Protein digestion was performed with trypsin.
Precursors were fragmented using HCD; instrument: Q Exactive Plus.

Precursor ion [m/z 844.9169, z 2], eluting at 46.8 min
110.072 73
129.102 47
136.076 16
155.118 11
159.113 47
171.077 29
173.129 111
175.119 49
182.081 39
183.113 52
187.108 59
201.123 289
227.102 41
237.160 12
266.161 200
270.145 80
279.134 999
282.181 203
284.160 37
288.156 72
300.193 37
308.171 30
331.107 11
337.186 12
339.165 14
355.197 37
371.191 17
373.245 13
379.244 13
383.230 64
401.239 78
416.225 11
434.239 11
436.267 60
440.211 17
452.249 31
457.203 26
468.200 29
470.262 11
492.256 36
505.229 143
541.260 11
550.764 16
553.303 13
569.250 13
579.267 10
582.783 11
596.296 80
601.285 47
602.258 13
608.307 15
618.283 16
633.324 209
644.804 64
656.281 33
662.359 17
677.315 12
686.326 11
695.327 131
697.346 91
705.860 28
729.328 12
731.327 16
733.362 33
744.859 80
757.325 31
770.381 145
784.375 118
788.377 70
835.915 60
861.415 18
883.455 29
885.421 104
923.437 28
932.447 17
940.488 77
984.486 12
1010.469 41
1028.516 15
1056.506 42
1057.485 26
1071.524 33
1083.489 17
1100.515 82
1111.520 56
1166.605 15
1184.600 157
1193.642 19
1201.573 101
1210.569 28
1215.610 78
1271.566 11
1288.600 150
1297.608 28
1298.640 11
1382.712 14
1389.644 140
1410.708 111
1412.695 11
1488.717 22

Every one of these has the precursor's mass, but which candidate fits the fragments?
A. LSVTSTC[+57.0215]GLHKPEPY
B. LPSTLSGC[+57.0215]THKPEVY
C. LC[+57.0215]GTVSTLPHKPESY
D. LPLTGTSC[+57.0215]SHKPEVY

Result: A, LSVTSTC[+57.0215]GLHKPEPY. Matched fragment ions of the b and y series: 24 for A, 2 for B, 3 for C and 2 for D.

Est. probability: 99%
Peak labels: 279.13: y2, 201.12: b2, 633.32: y5, 282.18: b3-H2O, 266.16: int(HK), 1184.60: b11, 1288.60: y11, 770.38: y6, 505.23: y4, 1389.64: y12, 695.33: y12++, 173.13: a2, 1410.71: b13, 1201.57: y10, 697.35: b13-NH3++, 1100.52: y9, 744.86: y13++, 270.15: int(SVT-H2O), 401.24: b4, 940.49: y8, 110.07: H immonium, 288.16: int(SVT), 788.38: y14++, 383.23: b4-H2O, 644.80: y11++, 835.92: p-H2O++, 436.27: int(GLHK), 187.11: int(SV), 183.11: b2-H2O, 601.29: y10++, 159.11: int(SV-CO), 1056.51: b10, 227.10: int(PE), 182.08: y1, 300.19: b3, 355.20: int(KPE), 492.26: int(HKPE), 452.25: int(KPEP), 308.17: int(GLH), 468.20: int(C[+57.0215]GLH), 705.86: b13++, 1488.72: y13, 1083.49: y9-NH3, 550.76: y9++, 136.08: Y immonium, 1028.52: a10, 1166.61: b11-H2O, 1382.71: a13, 373.25: a4, 379.24: int(LHK), 337.19: int(KPE-H2O), 470.26: b5-H2O, 1271.57: y11-NH3, 686.33: y12-H2O++